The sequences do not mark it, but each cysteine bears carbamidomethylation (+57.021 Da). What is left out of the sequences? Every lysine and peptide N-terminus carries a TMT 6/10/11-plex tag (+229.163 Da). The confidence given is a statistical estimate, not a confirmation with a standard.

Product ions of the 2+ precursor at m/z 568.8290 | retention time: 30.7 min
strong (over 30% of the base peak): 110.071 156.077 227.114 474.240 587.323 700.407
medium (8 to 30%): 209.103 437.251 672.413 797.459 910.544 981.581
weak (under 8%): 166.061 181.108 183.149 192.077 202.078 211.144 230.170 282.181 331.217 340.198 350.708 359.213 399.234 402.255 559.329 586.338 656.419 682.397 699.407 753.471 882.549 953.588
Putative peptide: EDIIPIAH, probability 0.65; alternatively EDILPIAH, probability 0.35
Neutral mass: 1135.643 Da
Annotation (first sequence): immonium H 110.071; y1 156.077; int IP-CO 183.149; y2-H2O 209.103; int IP 211.144; y2 227.114; intact tag 230.170; int PIA 282.181; a1 331.217; y3 340.198; b1 359.213; y4 437.251; b2 474.240; a3 559.329; b3 587.323; a4 672.413; b4-H2O 682.397; b4 700.407; b5 797.459; a6 882.549; b6 910.544; a7 953.588; b7 981.581

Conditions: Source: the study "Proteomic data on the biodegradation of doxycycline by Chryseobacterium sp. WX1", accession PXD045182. Sample species: Chryseobacterium sp. P567. Experimental condition: strain: WX1; material: cells; time: 24 h; medium: doxycycline degradation medium. Protease for the digest: trypsin. How were the spectra acquired? On Orbitrap Exploris 480, using HCD.